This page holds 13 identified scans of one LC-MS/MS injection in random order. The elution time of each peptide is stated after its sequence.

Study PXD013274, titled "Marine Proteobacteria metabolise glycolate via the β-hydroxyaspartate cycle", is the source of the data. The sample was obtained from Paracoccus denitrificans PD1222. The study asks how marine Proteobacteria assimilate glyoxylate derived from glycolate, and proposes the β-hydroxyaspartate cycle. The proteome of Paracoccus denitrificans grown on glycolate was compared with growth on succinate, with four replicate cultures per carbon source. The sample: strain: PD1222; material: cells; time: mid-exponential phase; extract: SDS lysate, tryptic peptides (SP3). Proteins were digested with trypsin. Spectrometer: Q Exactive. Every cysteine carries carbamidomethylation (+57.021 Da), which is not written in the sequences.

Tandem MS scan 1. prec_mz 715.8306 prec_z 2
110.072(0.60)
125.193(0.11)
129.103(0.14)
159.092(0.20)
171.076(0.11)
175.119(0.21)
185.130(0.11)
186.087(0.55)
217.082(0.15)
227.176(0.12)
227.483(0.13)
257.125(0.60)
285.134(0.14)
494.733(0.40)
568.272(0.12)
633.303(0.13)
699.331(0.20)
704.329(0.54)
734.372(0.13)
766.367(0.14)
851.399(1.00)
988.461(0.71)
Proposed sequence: GQAWHFASEQNR
Match confidence: 99%
Close rivals: none in contention
Peaks accounted for: [(175.119, "y1+ +R"), (704.329, "y6+"), (851.399, "y7+ +F"), (988.461, "y8+ +H"), (494.733, "y8++"), (186.087, "b2+ +GQ"), (257.125, "b3+ +A"), (217.082, "internal SE"), (285.134, "internal HF"), (110.072, "Imm-H"), (159.092, "Imm-W")]
RT: 29.7 min

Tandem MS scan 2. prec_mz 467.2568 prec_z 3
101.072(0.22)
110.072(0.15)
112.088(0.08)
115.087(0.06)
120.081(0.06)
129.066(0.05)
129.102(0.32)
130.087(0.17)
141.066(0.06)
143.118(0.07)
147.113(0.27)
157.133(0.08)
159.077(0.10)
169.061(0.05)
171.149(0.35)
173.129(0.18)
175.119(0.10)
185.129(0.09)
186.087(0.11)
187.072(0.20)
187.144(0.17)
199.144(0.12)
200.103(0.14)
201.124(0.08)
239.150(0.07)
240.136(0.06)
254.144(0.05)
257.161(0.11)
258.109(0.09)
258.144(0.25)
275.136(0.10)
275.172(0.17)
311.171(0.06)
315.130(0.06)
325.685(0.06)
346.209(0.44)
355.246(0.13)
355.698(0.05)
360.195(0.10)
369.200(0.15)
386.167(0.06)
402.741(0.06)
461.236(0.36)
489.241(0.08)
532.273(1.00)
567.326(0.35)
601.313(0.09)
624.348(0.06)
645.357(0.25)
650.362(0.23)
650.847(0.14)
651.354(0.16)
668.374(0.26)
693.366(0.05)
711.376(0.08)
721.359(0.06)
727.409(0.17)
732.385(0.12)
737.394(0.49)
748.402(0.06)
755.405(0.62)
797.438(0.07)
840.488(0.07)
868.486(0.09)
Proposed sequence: VVRPDTSLADAQK
Match confidence: 99%
Close rivals: none in contention
Peaks accounted for: [(147.113, "y1+ +K"), (275.172, "y2+ +Q"), (346.209, "y3+ +A"), (461.236, "y4+ +D"), (532.273, "y5+ +A"), (645.357, "y6+ +L"), (732.385, "y7+ +S"), (601.313, "y11++"), (650.847, "y12++ +V"), (199.144, "b2+ +VV"), (355.246, "b3+ +R"), (567.326, "b5+ +PD"), (668.374, "b6+ +T"), (755.405, "b7+ +S"), (868.486, "b8+ +L"), (129.102, "y1-H2O+"), (130.087, "y1-NH3+"), (257.161, "y2-H2O+"), (258.144, "y2-NH3+"), (650.362, "b6-H2O+"), (325.685, "b6-H2O++"), (737.394, "b7-H2O+"), (369.200, "b7-H2O++"), (171.149, "a2+"), (727.409, "a7+"), (157.133, "internal LA-CO"), (159.077, "internal AD-CO"), (173.129, "internal SL-CO"), (185.129, "internal LA"), (187.072, "internal AD"), (200.103, "internal AQ"), (201.124, "internal SL"), (258.109, "internal ADA"), (315.130, "internal DAQ"), (386.167, "internal ADAQ"), (101.072, "Imm-Q"), (112.088, "Imm-R-NH3"), (651.354, "y12++ M+1")]
RT: 23.7 min

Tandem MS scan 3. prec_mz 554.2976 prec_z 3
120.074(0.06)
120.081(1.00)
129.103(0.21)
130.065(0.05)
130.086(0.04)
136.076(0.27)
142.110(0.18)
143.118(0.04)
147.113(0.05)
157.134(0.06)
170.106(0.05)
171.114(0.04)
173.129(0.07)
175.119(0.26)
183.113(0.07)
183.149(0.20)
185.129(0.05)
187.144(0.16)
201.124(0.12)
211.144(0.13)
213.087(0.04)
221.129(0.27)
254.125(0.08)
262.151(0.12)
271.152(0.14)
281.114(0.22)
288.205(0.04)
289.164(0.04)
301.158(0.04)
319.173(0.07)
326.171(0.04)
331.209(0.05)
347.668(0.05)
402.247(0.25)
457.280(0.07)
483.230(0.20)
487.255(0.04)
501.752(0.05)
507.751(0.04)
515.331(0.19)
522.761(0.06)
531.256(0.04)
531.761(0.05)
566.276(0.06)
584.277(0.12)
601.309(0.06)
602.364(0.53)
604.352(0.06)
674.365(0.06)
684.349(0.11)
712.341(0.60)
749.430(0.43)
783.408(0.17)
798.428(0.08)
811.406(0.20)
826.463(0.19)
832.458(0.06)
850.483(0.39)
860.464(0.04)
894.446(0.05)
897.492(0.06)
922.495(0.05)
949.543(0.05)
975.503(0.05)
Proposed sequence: NRPDTQVTFSLINR
Match confidence: 99%
Close rivals: none in contention
Peaks accounted for: [(175.119, "y1+ +R"), (289.164, "y2+ +N"), (402.247, "y3+ +I"), (515.331, "y4+ +L"), (602.364, "y5+ +S"), (749.430, "y6+ +F"), (850.483, "y7+ +T"), (949.543, "y8+ +V"), (271.152, "b2+ +NR"), (483.230, "b4+ +PD"), (584.277, "b5+ +T"), (712.341, "b6+ +Q"), (811.406, "b7+ +V"), (832.458, "y7-H2O+"), (254.125, "b2-NH3+"), (566.276, "b5-H2O+"), (347.668, "b6-H2O++"), (894.446, "b8-H2O+"), (783.408, "a7+"), (173.129, "internal VT-CO"), (183.113, "internal VT-H2O"), (201.124, "internal VT"), (213.087, "internal PD"), (120.081, "Imm-F")]
RT: 60.5 min

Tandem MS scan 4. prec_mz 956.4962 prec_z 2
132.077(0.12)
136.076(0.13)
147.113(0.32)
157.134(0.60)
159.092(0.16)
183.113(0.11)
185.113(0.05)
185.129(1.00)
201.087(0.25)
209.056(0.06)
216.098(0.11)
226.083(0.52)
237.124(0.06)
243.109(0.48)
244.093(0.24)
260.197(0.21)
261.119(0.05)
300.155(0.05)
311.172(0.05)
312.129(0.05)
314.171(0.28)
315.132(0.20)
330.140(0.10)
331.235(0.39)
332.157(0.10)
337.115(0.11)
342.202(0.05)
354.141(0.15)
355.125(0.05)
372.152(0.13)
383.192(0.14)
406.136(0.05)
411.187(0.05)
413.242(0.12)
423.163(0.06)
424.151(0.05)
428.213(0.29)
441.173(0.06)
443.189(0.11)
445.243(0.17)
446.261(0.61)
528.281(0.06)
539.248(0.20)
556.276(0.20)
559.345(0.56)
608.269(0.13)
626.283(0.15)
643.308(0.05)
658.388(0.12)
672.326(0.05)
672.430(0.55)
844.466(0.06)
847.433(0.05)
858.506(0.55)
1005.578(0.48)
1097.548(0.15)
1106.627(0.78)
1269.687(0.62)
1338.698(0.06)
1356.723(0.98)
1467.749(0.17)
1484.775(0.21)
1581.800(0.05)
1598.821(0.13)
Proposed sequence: LAENQSYTFWLLDAIK
Match confidence: 99%
Close rivals: none in contention
Peaks accounted for: [(147.113, "y1+ +K"), (260.197, "y2+ +I"), (331.235, "y3+ +A"), (446.261, "y4+ +D"), (559.345, "y5+ +L"), (672.430, "y6+ +L"), (858.506, "y7+ +W"), (1005.578, "y8+ +F"), (1106.627, "y9+ +T"), (1269.687, "y10+ +Y"), (1356.723, "y11+ +S"), (1484.775, "y12+ +Q"), (1598.821, "y13+ +N"), (185.129, "b2+ +LA"), (314.171, "b3+ +E"), (428.213, "b4+ +N"), (556.276, "b5+ +Q"), (643.308, "b6+ +S"), (1467.749, "y12-NH3+"), (1581.800, "y13-NH3+"), (411.187, "b4-NH3+"), (539.248, "b5-NH3+"), (626.283, "b6-NH3+"), (157.134, "a2+"), (528.281, "a5+"), (201.087, "internal AE"), (216.098, "internal QS"), (226.083, "internal EN-H2O"), (243.109, "internal NQ"), (244.093, "internal EN"), (300.155, "internal LDA"), (312.129, "internal NQS-H2O"), (315.132, "internal AEN"), (330.140, "internal NQS"), (342.202, "internal LLD"), (354.141, "internal ENQ-H2O"), (372.152, "internal ENQ"), (413.242, "internal LLDA"), (443.189, "internal AENQ"), (136.076, "Imm-Y"), (159.092, "Imm-W")]
RT: 128.8 min

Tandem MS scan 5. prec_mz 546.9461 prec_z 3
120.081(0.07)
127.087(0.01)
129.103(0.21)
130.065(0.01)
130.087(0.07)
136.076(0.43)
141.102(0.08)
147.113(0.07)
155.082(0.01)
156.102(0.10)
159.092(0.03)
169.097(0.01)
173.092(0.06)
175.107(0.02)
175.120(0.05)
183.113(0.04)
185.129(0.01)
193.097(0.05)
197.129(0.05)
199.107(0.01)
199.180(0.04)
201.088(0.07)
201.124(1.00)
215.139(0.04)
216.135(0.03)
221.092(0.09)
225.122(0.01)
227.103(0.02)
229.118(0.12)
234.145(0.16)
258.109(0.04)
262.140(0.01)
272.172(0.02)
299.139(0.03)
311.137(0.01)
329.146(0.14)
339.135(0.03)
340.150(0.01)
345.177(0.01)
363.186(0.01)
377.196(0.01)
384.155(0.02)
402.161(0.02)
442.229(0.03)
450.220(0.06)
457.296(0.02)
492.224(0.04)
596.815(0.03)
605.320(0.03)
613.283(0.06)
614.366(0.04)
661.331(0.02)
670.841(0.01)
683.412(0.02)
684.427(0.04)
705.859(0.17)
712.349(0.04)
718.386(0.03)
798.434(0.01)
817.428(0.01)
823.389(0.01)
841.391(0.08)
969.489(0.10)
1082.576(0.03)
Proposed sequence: DIAEQIKEVYSESK
Match confidence: 99%
Close rivals: none in contention
Peaks accounted for: [(147.113, "y1+ +K"), (234.145, "y2+ +S"), (363.186, "y3+ +E"), (450.220, "y4+ +S"), (613.283, "y5+ +Y"), (712.349, "y6+ +V"), (841.391, "y7+ +E"), (969.489, "y8+ +K"), (1082.576, "y9+ +I"), (705.859, "y12++ +AEQ"), (229.118, "b2+ +DI"), (798.434, "b7+"), (129.103, "y1-H2O+"), (130.087, "y1-NH3+"), (216.135, "y2-H2O+"), (345.177, "y3-H2O+"), (173.092, "y3-H2O++"), (823.389, "y7-H2O+"), (596.815, "y10-H2O++"), (661.331, "y11-H2O++"), (201.124, "a2+"), (185.129, "internal IA"), (201.088, "internal AE"), (258.109, "internal EQ"), (311.137, "internal AEQ-H2O"), (329.146, "internal AEQ"), (442.229, "internal IAEQ"), (136.076, "Imm-Y")]
RT: 72.6 min

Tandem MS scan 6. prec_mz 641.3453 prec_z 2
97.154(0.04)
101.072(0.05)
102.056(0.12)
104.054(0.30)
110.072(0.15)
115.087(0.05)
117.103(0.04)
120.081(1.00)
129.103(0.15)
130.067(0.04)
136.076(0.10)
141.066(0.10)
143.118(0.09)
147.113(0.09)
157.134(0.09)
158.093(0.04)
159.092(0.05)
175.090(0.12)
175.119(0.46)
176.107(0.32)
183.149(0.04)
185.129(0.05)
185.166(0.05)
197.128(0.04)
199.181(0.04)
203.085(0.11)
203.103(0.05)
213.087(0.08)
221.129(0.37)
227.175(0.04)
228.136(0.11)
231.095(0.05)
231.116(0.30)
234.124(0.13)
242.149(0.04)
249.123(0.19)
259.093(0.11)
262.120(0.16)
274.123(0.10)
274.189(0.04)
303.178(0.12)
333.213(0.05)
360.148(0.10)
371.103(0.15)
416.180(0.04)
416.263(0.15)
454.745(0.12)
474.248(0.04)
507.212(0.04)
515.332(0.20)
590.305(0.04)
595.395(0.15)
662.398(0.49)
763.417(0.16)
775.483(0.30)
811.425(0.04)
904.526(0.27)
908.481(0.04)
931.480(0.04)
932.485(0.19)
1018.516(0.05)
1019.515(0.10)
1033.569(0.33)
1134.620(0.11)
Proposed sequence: FTEELFVLQR
Match confidence: 99%
Close rivals: none in contention
Peaks accounted for: [(175.119, "y1+ +R"), (303.178, "y2+ +Q"), (416.263, "y3+ +L"), (515.332, "y4+ +V"), (662.398, "y5+ +F"), (775.483, "y6+ +L"), (904.526, "y7+ +E"), (1033.569, "y8+ +E"), (1134.620, "y9+ +T"), (249.123, "b2+ +FT"), (507.212, "b4+ +EE"), (158.093, "y1-NH3+"), (231.116, "b2-H2O+"), (221.129, "a2+"), (242.149, "internal LQ"), (259.093, "internal EE"), (101.072, "Imm-Q"), (102.056, "Imm-E"), (120.081, "Imm-F")]
RT: 86.2 min

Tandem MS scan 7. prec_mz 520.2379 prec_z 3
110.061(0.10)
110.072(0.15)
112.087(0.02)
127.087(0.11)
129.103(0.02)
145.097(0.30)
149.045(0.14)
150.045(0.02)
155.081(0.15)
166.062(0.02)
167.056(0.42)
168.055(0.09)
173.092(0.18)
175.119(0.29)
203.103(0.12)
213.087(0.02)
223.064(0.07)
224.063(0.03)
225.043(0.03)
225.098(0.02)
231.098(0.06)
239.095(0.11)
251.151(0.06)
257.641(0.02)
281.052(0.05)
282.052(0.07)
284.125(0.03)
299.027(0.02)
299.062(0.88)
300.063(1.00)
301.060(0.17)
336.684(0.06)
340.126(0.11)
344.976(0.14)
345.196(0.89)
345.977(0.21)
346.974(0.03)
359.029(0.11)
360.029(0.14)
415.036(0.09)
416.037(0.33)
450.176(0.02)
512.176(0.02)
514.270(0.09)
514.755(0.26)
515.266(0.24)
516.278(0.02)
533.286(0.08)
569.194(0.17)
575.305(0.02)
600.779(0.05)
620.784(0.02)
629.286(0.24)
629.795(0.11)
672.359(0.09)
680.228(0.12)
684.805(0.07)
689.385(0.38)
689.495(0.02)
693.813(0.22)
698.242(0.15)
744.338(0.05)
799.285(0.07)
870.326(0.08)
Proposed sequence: ATEGGDHSDPNFRR
Match confidence: 99%
Close rivals: none in contention
Peaks accounted for: [(175.119, "y1+ +R"), (689.385, "y5+"), (345.196, "y5++"), (514.755, "y8++ +HSD"), (600.779, "y10++ +GD"), (629.286, "y11++ +G"), (693.813, "y12++ +E"), (744.338, "y13++ +T"), (173.092, "b2+ +AT"), (870.326, "b9+"), (575.305, "y4-NH3+"), (672.359, "y5-NH3+"), (336.684, "y5-NH3++"), (684.805, "y12-H2O++"), (155.081, "b2-H2O+"), (284.125, "b3-H2O+"), (145.097, "a2+"), (340.126, "internal DHS"), (110.072, "Imm-H"), (112.087, "Imm-R-NH3")]
RT: 9.9 min

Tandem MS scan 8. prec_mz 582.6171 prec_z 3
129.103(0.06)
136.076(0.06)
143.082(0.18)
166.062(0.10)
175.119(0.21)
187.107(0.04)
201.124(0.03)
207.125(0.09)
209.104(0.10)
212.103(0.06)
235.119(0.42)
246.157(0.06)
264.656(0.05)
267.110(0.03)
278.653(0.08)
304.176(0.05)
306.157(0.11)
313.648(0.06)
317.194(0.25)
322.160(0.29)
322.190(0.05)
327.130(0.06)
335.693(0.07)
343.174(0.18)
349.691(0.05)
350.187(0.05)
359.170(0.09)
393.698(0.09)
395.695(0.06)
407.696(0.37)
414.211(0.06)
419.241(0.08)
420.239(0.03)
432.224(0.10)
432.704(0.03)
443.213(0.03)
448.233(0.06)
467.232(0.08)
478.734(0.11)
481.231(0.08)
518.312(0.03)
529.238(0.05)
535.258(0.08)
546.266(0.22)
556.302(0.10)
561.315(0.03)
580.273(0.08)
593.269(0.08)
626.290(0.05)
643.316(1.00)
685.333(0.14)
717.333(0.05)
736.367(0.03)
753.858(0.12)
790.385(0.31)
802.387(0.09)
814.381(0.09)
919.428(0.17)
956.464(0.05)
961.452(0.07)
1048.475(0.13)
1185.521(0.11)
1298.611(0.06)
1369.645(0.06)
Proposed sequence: AAPHAIHEEFPNDAAR
Match confidence: 99%
Close rivals: none in contention
Peaks accounted for: [(175.119, "y1+ +R"), (246.157, "y2+ +A"), (317.194, "y3+ +A"), (432.224, "y4+ +D"), (546.266, "y5+ +N"), (643.316, "y6+ +P"), (322.160, "y6++"), (790.385, "y7+ +F"), (395.695, "y7++"), (919.428, "y8+ +E"), (1048.475, "y9+ +E"), (1185.521, "y10+ +H"), (593.269, "y10++"), (1298.611, "y11+ +I"), (1369.645, "y12+ +A"), (685.333, "y12++"), (753.858, "y13++ +H"), (802.387, "y14++ +P"), (535.258, "y14+++"), (143.082, "b2+ +AA"), (448.233, "b5+ +PHA"), (561.315, "b6+ +I"), (349.691, "b7++ +H"), (414.211, "b8++ +E"), (956.464, "b9+ +E"), (478.734, "b9++"), (529.238, "y5-NH3+"), (626.290, "y6-NH3+"), (313.648, "y6-NH3++"), (420.239, "a5+"), (207.125, "internal PH-CO"), (209.104, "internal HA"), (212.103, "internal PN"), (235.119, "internal PH"), (267.110, "internal HE"), (306.157, "internal APH"), (322.190, "internal HAI"), (327.130, "internal PND"), (359.170, "internal FPN"), (419.241, "internal PHAI"), (556.302, "internal PHAIH")]
RT: 24.6 min

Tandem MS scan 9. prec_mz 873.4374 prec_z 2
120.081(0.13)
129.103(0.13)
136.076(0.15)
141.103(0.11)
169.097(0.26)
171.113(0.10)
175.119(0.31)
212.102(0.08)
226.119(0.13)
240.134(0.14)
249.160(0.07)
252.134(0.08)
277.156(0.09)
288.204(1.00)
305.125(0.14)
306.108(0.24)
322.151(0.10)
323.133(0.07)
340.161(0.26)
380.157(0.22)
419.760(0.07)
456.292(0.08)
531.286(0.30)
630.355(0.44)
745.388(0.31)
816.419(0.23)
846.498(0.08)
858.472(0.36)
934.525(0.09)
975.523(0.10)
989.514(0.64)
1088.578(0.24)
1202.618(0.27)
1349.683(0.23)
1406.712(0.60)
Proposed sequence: NPQGFNVMLDVGADIR
Match confidence: 99%
Close rivals: none in contention
Peaks accounted for: [(175.119, "y1+ +R"), (288.204, "y2+ +I"), (531.286, "y5+ +GAD"), (630.355, "y6+ +V"), (745.388, "y7+ +D"), (858.472, "y8+ +L"), (989.514, "y9+ +M"), (1088.578, "y10+ +V"), (1202.618, "y11+ +N"), (1349.683, "y12+ +F"), (1406.712, "y13+ +G"), (816.419, "y15++ +PQ"), (212.102, "b2+ +NP"), (340.161, "b3+ +Q"), (322.151, "b3-H2O+"), (323.133, "b3-NH3+"), (380.157, "b4-NH3+"), (226.119, "internal PQ"), (120.081, "Imm-F")]
RT: 99.1 min

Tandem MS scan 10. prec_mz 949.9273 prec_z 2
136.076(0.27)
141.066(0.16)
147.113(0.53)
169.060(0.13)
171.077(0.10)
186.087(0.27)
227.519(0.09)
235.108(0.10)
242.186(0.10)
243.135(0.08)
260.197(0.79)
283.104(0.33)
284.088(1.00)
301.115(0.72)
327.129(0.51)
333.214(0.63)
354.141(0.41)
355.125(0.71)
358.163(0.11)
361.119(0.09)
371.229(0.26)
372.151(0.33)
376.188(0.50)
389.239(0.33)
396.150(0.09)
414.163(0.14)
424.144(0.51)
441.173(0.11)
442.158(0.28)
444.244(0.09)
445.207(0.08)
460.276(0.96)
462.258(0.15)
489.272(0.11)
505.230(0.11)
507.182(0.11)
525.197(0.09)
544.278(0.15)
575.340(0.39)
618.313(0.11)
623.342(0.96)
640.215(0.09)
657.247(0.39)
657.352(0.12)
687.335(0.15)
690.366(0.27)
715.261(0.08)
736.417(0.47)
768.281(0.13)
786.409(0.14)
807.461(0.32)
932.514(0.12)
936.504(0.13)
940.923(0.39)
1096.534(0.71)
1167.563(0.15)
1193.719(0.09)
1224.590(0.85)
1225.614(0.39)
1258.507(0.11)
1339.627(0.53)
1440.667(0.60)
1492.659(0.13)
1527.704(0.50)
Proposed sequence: QGDASTDGACEALYAELK
Match confidence: 99%
Close rivals: none in contention
Peaks accounted for: [(147.113, "y1+ +K"), (260.197, "y2+ +L"), (389.239, "y3+ +E"), (460.276, "y4+ +A"), (623.342, "y5+ +Y"), (736.417, "y6+ +L"), (807.461, "y7+ +A"), (936.504, "y8+ +E"), (1096.534, "y9+ +C"), (1167.563, "y10+ +A"), (1224.590, "y11+ +G"), (1339.627, "y12+ +D"), (1440.667, "y13+ +T"), (1527.704, "y14+ +S"), (186.087, "b2+ +QG"), (301.115, "b3+ +D"), (372.151, "b4+ +A"), (242.186, "y2-H2O+"), (371.229, "y3-H2O+"), (169.060, "b2-NH3+"), (283.104, "b3-H2O+"), (284.088, "b3-NH3+"), (354.141, "b4-H2O+"), (355.125, "b4-NH3+"), (441.173, "b5-H2O+"), (442.158, "b5-NH3+"), (657.247, "b7-H2O+"), (1258.507, "b13-H2O+"), (940.923, "precursor-H2O++"), (235.108, "internal YA"), (243.135, "internal EL"), (361.119, "internal ACE"), (136.076, "Imm-Y")]
RT: 67.5 min

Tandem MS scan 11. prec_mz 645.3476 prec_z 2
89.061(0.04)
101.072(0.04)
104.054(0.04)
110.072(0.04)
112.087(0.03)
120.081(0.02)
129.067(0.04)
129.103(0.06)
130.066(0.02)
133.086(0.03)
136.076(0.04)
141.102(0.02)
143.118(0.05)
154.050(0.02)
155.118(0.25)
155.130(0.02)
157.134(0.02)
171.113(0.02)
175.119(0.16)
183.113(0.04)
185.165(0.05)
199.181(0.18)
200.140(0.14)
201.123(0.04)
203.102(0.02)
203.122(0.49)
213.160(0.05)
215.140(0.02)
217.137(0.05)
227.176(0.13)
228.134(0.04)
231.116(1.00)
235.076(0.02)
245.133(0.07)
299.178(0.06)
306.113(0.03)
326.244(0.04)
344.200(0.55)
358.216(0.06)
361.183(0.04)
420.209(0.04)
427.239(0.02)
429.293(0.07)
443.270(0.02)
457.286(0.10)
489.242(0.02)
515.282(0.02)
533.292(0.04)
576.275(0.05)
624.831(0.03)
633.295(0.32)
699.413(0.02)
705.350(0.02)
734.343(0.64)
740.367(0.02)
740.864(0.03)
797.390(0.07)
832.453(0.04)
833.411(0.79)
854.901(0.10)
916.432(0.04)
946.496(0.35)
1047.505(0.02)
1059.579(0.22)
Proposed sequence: VMLIVTGSQGER
Match confidence: 99%
Close rivals: none in contention
Peaks accounted for: [(175.119, "y1+ +R"), (361.183, "y3+ +GE"), (489.242, "y4+ +Q"), (576.275, "y5+ +S"), (633.295, "y6+ +G"), (734.343, "y7+ +T"), (833.411, "y8+ +V"), (946.496, "y9+ +I"), (1059.579, "y10+ +L"), (231.116, "b2+ +VM"), (344.200, "b3+ +L"), (457.286, "b4+ +I"), (203.122, "a2+"), (429.293, "a4+"), (183.113, "internal VT-H2O"), (185.165, "internal IV-CO"), (199.181, "internal LI-CO"), (201.123, "internal VT"), (213.160, "internal IV"), (217.137, "internal ML-CO"), (227.176, "internal LI"), (245.133, "internal ML"), (326.244, "internal LIV"), (358.216, "internal MLI"), (101.072, "Imm-Q"), (104.054, "Imm-M"), (112.087, "Imm-R-NH3")]
RT: 52.3 min

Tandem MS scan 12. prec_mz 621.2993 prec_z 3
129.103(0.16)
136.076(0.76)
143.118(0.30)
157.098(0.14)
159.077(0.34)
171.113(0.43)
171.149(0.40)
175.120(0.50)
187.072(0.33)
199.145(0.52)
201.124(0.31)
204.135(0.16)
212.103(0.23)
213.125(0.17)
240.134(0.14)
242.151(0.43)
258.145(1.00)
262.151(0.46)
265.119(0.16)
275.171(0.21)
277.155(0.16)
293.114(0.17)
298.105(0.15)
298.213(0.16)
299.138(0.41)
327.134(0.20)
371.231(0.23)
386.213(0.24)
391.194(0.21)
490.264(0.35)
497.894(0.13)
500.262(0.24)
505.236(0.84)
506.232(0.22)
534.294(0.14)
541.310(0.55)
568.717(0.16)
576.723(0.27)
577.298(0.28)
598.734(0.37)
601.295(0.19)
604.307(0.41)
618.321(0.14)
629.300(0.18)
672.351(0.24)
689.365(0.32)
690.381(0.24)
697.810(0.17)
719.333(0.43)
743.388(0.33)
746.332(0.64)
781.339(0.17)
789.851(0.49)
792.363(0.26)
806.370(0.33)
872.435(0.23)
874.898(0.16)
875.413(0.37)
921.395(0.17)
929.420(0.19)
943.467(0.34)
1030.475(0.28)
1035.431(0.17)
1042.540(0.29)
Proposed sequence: LGISPNSYTHYENPNR
Match confidence: 99%
Close rivals: none in contention
Peaks accounted for: [(175.120, "y1+ +R"), (386.213, "y3+ +PN"), (500.262, "y4+ +N"), (629.300, "y5+ +E"), (792.363, "y6+ +Y"), (929.420, "y7+ +H"), (1030.475, "y8+ +T"), (697.810, "y11++ +NSY"), (746.332, "y12++ +P"), (789.851, "y13++ +S"), (874.898, "y15++ +GI"), (171.113, "b2+ +LG"), (371.231, "b4+ +IS"), (781.339, "y13-NH3++"), (143.118, "a2+"), (136.076, "Imm-Y")]
Probable co-eluting peptide: TGVIYYENDSDVNESR, 3+, precursor 620.95. Ions: b2+ 159.077, b3+ 258.145, y2+ 262.151, y3+ 391.194, y4+ 505.236, b5+ 534.294, y5+ 604.307, y6+ 719.333, y7+ 806.370, y8+ 921.395, y9+ 1035.431
RT: 45.0 min

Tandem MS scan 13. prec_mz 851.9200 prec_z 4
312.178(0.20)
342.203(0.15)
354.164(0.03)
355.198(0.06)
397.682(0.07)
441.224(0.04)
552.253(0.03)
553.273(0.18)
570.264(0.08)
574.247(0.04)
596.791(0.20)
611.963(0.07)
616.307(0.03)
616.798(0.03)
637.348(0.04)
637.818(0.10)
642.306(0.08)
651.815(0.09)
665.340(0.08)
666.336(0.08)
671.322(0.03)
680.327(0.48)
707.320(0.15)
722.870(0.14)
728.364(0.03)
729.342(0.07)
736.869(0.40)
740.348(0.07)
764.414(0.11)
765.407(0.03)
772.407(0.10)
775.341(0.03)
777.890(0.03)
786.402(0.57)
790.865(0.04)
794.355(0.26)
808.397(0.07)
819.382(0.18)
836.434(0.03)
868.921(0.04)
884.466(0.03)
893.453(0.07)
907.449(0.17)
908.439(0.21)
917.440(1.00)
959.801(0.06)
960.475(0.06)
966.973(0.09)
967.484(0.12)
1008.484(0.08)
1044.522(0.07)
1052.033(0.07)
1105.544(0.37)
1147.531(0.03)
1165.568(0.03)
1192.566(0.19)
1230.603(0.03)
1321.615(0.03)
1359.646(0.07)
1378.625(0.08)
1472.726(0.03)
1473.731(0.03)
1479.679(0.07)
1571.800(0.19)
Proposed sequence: LVEWHVEQGSHGLVPVGTTGESPTLSHEEHR
Match confidence: 99%
Close rivals: none in contention
Peaks accounted for: [(312.178, "y2+ +HR"), (441.224, "y3+ +E"), (570.264, "y4+ +E"), (707.320, "y5+ +H"), (354.164, "y5++"), (794.355, "y6+ +S"), (397.682, "y6++"), (907.449, "y7+ +L"), (1008.484, "y8+ +T"), (1105.544, "y9+ +P"), (553.273, "y9++"), (1192.566, "y10+ +S"), (596.791, "y10++"), (1321.615, "y11+ +E"), (1378.625, "y12+ +G"), (1479.679, "y13+ +T"), (740.348, "y13++"), (790.865, "y14++ +T"), (819.382, "y15++ +G"), (868.921, "y16++ +V"), (917.440, "y17++ +P"), (611.963, "y17+++"), (966.973, "y18++ +V"), (1052.033, "y20++ +GL"), (959.801, "y27+++"), (342.203, "b3+ +LVE"), (665.340, "b5+ +WH"), (764.414, "b6+ +V"), (893.453, "b7+ +E"), (1165.568, "b10+ +QGS"), (651.815, "b11++ +H"), (1359.646, "b12+ +G"), (680.327, "b12++"), (1472.726, "b13+ +L"), (736.869, "b13++"), (1571.800, "b14+ +V"), (786.402, "b14++"), (884.466, "b16++ +PV"), (552.253, "y4-H2O+"), (908.439, "y17-H2O++"), (671.322, "b12-H2O++"), (728.364, "b13-NH3++"), (777.890, "b14-NH3++"), (1473.731, "b28-H2O++"), (637.348, "a5+"), (355.198, "internal PVGT")]
RT: 58.8 min